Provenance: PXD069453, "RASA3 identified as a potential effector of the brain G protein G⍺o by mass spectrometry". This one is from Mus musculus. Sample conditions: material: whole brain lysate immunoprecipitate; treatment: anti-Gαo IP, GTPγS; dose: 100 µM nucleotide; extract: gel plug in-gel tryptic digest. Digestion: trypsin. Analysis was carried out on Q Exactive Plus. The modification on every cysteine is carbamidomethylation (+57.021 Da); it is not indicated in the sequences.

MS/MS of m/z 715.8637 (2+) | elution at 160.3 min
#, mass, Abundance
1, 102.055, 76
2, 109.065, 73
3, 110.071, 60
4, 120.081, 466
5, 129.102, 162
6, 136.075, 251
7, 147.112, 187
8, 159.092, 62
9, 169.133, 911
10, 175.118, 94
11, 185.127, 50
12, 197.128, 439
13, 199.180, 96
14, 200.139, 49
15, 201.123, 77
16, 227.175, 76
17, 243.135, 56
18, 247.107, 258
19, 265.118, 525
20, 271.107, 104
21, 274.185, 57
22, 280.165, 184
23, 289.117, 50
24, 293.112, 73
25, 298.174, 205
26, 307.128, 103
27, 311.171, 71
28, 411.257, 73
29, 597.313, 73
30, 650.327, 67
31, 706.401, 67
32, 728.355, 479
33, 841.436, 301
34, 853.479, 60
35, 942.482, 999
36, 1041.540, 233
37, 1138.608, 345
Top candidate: EYPVTLMQFFR - secure, 99%
Formula: C68H99N15O17S | Mass error: +4.5 ppm | Share of listed intensity explained: 74% | Bonds covered: 6 of 10 | Species: Mus musculus | Precursor neutral mass: 1429.713 Da | Order not shown by the fragments: E1-Y2, P3-V4, Q8-F10
Peak identities: 942.48 (y7), 169.13 (int(PV-CO)), 265.12 (a2), 728.36 (y5), 120.08 (Imm-F), 197.13 (int(PV)), 1138.61 (y9), 841.44 (y6), 136.08 (Imm-Y), 298.17 (int(PVT)), 280.17 (int(PVT-H2O)), 175.12 (y1), 201.12 (int(VT)), 102.06 (a1), 411.26 (int(PVTL)), 293.11 (b2), 597.31 (y4)